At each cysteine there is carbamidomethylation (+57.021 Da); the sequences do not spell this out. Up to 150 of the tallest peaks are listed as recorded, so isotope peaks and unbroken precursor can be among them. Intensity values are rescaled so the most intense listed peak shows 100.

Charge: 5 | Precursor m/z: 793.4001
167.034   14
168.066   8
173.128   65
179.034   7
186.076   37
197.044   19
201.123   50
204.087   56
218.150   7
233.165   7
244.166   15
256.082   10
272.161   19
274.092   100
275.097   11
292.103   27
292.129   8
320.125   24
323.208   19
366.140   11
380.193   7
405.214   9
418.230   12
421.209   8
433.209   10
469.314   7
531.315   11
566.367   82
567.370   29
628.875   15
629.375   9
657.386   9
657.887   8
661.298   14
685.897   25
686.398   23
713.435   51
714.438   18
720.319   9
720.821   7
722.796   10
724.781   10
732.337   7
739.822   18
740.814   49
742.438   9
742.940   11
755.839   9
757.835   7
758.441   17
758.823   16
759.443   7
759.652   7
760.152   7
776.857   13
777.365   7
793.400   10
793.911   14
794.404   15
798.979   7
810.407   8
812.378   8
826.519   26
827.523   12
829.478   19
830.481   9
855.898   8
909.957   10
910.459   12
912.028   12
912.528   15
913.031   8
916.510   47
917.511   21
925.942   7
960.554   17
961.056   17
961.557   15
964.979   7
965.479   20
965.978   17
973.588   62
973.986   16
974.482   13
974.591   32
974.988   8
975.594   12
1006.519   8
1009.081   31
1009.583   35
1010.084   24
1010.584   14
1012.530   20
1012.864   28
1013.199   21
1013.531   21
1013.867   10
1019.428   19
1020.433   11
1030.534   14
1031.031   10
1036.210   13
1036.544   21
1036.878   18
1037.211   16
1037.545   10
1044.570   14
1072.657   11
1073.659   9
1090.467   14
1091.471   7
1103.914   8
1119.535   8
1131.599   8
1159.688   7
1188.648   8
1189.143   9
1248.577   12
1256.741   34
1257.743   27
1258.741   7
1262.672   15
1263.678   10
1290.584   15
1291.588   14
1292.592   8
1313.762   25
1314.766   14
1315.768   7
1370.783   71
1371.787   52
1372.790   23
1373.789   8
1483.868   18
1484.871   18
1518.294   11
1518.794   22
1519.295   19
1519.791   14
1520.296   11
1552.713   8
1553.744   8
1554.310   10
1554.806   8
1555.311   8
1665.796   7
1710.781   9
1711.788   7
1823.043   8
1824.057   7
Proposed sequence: none found
Neutral mass: 3961.964 Da

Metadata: Derived from Homo sapiens. Experimental condition: strain: HEK-293T; material: cells; genotype: transient overexpression of murine AIB1 exon 5 skipped isoform (AIB1∆5); time: 24 h after transfection; treatment: pull-down with anti-AIB1 antibody; extract: AIB1 immunoprecipitate. Proteins were proteolysed with trypsin. Measured on Orbitrap Fusion Lumos (HCD).